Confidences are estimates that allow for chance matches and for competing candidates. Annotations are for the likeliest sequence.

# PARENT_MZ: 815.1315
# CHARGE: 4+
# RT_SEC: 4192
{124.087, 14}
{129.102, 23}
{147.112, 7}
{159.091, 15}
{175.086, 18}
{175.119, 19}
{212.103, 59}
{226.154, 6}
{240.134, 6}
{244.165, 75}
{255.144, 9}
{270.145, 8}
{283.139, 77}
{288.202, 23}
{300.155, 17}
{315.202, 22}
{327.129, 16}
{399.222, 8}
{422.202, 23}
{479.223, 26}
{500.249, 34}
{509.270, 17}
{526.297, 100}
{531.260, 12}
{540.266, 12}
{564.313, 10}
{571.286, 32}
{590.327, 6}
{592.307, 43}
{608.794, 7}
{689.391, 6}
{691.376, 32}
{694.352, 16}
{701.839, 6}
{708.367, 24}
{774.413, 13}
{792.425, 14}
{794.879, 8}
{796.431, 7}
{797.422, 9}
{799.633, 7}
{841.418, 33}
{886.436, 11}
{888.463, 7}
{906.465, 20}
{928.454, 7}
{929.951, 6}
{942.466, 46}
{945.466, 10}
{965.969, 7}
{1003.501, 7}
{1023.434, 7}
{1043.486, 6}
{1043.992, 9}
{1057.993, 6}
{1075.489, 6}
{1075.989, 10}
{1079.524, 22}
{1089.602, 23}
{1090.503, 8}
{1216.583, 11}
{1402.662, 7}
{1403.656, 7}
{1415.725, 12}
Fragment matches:
- 175.119: y1
- 288.202: y2
- 694.352: y5
- 841.418: y6
- 942.466: y7
- 1079.524: y8
- 540.266: y8++
- 1216.583: y9
- 608.794: y9++
- 1402.662: y10
- 701.839: y10++
- 531.260: y8-H2O++
- 159.091: imm. W
- 1403.656: y10 13C
Putative peptide: [Acetyl]-MEHGIITNWDDMEKIWHHTFYNELR
Estimated confidence: fairly confident
Alternatives: none
Molecular formula: C147H209N39O42S2 | Monoisotopic mass: 3256.4859 Da | Precursor mass error: +3.4 ppm | Explained intensity: 20%

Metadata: Organism of origin: Homo sapiens. Recorded for this sample: clinical group: histologically normal; time: fetal; material: gut; extract: basic reversed-phase peptide fractionation; method: basic reversed-phase fractionation, LTQ Orbitrap Elite; fraction: 20. Fragmentation = HCD.